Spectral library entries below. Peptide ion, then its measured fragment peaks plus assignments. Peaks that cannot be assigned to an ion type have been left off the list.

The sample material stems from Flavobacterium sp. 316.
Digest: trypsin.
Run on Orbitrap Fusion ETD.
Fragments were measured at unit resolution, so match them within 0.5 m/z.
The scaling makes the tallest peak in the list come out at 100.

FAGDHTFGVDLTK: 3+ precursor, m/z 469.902
120.2/100 = immonium F
129.2/18 = y1-H2O
147.2/19 = y1
191.2/22 = a2
201.2/4 = b2-H2O
219.2/5 = b2
230.2/6 = y2-H2O
248.2/19 = y2
361.3/11 = y3
362.3/2 = y3 M+1
476.4/8 = y4
477.3/2 = y4 M+1
595.5/4 = y11++
880.5/9 = y8
881.5/5 = y8 M+1
Confidence: high, 99%

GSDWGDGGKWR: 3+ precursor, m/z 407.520
145.1/27 = b2
157.1/24 = y1-H2O
159.1/100 = immonium W
175.1/44 = y1
242.1/17 = b3-H2O
245.2/6 = y3++
302.3/54 = y5++
359.6/10 = y6++ or y9+++
361.2/49 = y2
362.2/8 = y2 M+1
379.4/11 = y7-H2O++
388.4/24 = y7++
481.5/8 = y8++
489.4/9 = y3
529.4/5 = y4-NH3
546.4/12 = y4
547.4/5 = y4 M+1
603.4/68 = y5
604.4/22 = y5 M+1
718.4/17 = y6
719.4/6 = y6 M+1
758.4/7 = y7-NH3
775.4/79 = y7
776.4/30 = y7 M+1
Confidence: high, 99%

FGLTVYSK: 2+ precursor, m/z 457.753
129.1/47 = y1-H2O
136.1/38 = immonium Y
147.1/54 = y1
177.1/47 = a2
187.2/12 = b2-H2O
205.2/53 = b2
216.2/22 = y2-H2O
234.2/84 = y2
397.3/100 = y3
398.3/25 = y3 M+1
496.3/26 = y4
497.3/9 = y4 M+1
597.4/51 = y5
598.4/14 = y5 M+1
710.5/20 = y6
711.4/9 = y6 M+1
749.5/8 = y7-H2O
767.5/46 = y7
Confidence: high, 99%

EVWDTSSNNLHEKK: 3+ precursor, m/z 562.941
129.1/41 = y1-H2O
147.2/24 = y1
159.1/100 = immonium W
201.1/83 = a2
275.2/14 = y2
404.4/12 = y3
476.5/7 = y8-H2O++
485.3/7 = y8++
529.1/11 = y9++
541.4/15 = y4
579.6/18 = y10++
628.0/13 = y11-H2O++
637.1/29 = y11++
654.5/7 = y5
730.1/9 = y12++
751.5/8 = y6-NH3
882.5/9 = y7
969.6/14 = y8
1272.7/7 = y11
Confidence: high, 99%

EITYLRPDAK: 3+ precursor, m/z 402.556
129.2/100 = y1-H2O
136.1/57 = immonium Y
147.1/55 = y1
200.2/11 = y2-H2O
215.2/38 = a2
218.2/83 = y2
225.2/10 = b2-H2O
326.1/9 = b3-H2O
333.2/4 = y3
350.3/9 = y6++
412.3/4 = y4-H2O
430.3/11 = y4
431.6/9 = y7++
482.3/40 = y8++
586.5/6 = y5
699.5/31 = y6
700.6/10 = y6 M+1
862.5/8 = y7
863.7/4 = y7 M+1
Confidence: high, 99%